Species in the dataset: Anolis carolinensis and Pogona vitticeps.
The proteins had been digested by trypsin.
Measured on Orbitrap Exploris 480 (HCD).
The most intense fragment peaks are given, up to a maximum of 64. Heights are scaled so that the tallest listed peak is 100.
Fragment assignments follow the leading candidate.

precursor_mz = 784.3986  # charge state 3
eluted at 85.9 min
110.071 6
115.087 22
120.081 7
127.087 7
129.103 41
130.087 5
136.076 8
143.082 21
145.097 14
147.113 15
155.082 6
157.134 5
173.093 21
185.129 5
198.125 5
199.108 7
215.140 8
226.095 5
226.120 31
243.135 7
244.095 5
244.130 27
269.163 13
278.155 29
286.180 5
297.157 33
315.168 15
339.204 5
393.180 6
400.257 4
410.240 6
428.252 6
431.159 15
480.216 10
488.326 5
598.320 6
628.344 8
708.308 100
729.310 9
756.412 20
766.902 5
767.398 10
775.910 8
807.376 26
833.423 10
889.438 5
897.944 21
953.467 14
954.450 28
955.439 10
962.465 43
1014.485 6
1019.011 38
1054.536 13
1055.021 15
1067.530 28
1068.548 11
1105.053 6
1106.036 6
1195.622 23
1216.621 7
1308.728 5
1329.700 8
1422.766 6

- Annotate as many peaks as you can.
  y1 +K: 147.11
y2 +M: 278.16
y3 +D: 393.18
y4 +S: 480.22
y6 +PM: 708.31
y7 +V: 807.38
y8 +F: 954.45
y9 +L: 1067.53
y10 +K: 1195.62
y10++: 598.32
y12 +NI: 1422.77
y13++ +Q: 775.91
y14++ +D: 833.42
y15++ +E: 897.94
y16++ +E: 962.47
y17++ +L: 1019.01
y18++ +A: 1054.54
y19++ +T: 1105.05
b2 +AA: 143.08
b3 +T: 244.13
b4 +A: 315.17
b5 +L: 428.25
y1-H2O: 129.10
y1-NH3: 130.09
y13-H2O++: 766.90
y13-NH3++: 767.40
y15-NH3++: 889.44
y16-H2O++: 953.47
b3-H2O: 226.12
b4-H2O: 297.16
b5-H2O: 410.24
a2: 115.09
a5: 400.26
internal-AT-CO: 145.10
internal-AT-H2O: 155.08
internal-AL-CO: 157.13
internal-AT: 173.09
internal-AL: 185.13
internal-LE-CO: 215.14
internal-LE: 243.14
internal-DQ: 244.10
internal-TAL: 286.18
internal-PMSD: 431.16
internal-KLFV: 488.33
imm. F: 120.08

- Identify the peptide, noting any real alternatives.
  AATALEEDQNIKLFVPMSDMK (confidence 0.99)

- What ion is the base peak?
  mz=708.308; ion=y6; description=the last 6 residues (PMSDMK), charge 1+

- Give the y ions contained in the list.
  y1, y2, y3, y4, y6, y7, y8, y9, y10, y12, y13, y14, y15, y16, y17, y18 and y19.